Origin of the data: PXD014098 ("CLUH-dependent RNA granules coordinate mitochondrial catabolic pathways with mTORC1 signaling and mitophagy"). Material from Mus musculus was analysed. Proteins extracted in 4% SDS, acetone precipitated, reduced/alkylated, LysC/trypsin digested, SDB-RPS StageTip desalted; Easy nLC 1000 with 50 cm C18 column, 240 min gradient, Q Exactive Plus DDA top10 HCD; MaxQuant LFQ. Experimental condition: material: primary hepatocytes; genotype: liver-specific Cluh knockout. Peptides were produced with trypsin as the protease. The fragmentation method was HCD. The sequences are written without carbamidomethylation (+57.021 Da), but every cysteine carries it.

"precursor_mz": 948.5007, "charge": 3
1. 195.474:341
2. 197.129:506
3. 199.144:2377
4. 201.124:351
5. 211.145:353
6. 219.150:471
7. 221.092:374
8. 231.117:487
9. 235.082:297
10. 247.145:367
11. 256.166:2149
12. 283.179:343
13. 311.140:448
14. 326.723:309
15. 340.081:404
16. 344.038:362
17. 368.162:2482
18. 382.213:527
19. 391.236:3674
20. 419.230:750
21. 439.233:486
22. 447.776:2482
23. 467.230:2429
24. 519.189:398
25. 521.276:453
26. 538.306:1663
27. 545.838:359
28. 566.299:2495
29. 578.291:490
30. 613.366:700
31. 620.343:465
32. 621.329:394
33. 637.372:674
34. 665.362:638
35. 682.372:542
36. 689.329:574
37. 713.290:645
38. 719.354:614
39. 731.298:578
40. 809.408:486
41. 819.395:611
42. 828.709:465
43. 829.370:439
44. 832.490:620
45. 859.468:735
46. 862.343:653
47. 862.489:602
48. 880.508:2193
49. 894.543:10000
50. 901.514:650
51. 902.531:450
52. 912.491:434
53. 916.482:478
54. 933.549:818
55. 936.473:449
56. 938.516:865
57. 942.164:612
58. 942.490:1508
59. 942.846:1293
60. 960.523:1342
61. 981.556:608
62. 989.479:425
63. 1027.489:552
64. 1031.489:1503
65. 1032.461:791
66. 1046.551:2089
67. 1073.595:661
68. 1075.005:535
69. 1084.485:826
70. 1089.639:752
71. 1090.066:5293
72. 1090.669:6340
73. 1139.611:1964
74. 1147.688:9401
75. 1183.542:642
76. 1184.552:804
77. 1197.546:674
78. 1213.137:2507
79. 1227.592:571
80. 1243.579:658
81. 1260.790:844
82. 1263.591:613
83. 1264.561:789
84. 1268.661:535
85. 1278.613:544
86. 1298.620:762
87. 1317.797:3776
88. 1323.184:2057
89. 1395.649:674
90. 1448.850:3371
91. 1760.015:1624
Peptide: VVGYFVSGCDPTIMGIGPVPAIN[-17.0265]GALKK
Estimated probability: 70%
Peak identities: PV internal = 197.129, b2 = 199.144, FV-CO internal = 219.150, GY internal = 221.092, FV internal = 247.145, b3 = 256.166, YF internal = 311.140, GYF internal = 368.162, a4 = 391.236, b4 = 419.230, y9++ = 447.776, VGYF internal = 467.230, a5 = 538.306, y11++ = 545.838, b5 = 566.299, y6 = 613.366, a6 = 637.372, b6 = 665.362, b8 = 809.408, y18++ = 880.508, y9 = 894.543, precursor-H2O+++ = 942.490, y21++ = 1046.551, b10 = 1084.485, y22++ = 1090.066, y11 = 1090.669, y23++ = 1139.611, y12 = 1147.688, y24++ = 1213.137, y13 = 1260.790, b12-H2O = 1264.561, y14 = 1317.797, y26++ = 1323.184, b13 = 1395.649, y15 = 1448.850, y18 = 1760.015